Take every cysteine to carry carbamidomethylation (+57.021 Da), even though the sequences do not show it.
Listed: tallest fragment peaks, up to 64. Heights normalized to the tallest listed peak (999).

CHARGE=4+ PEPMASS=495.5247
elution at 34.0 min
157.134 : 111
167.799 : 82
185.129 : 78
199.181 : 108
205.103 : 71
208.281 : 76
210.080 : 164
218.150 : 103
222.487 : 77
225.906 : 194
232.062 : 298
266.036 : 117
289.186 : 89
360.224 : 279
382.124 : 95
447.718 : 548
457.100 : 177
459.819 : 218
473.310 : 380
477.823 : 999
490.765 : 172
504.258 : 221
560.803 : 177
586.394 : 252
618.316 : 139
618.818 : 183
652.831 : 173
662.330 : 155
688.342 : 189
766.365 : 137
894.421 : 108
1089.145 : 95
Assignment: YATHHGVQILDSAIIAAAK 99%
PTMs: none; Elemental formula: C89H143N25O26; Explained intensity: 51%; Cleavages seen: 10 of 18; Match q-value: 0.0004; Neutral mass: 1978.070 Da; Residues whose order the peaks leave open: Y1-V7, S12-A13, A18-K19
What each peak is:
m/z 218.150: y2
m/z 289.186: y3
m/z 360.224: y4
m/z 473.310: y5
m/z 586.394: y6
m/z 766.365: b7
m/z 894.421: b8
m/z 447.718: b8²⁺
m/z 504.258: b9²⁺
m/z 560.803: b10²⁺
m/z 618.316: b11²⁺
m/z 652.831: b12-H2O²⁺
m/z 688.342: b13-H2O²⁺
m/z 157.134: int AI-CO
m/z 185.129: int AI
m/z 618.818: b11²⁺+i

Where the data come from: The study profiles lysine acetylation across the proteome of the Acinetobacter baumannii phage vB_AbaM_DLP3. It compares purified phage particles with phage-infected host cells sampled 15 minutes after infection, and tests several protein solubilisation methods (urea, RapiGest, deoxycholate) to improve coverage. Protein cleavage by trypsin. Note that the data were acquired on Q Exactive HF with HCD fragmentation.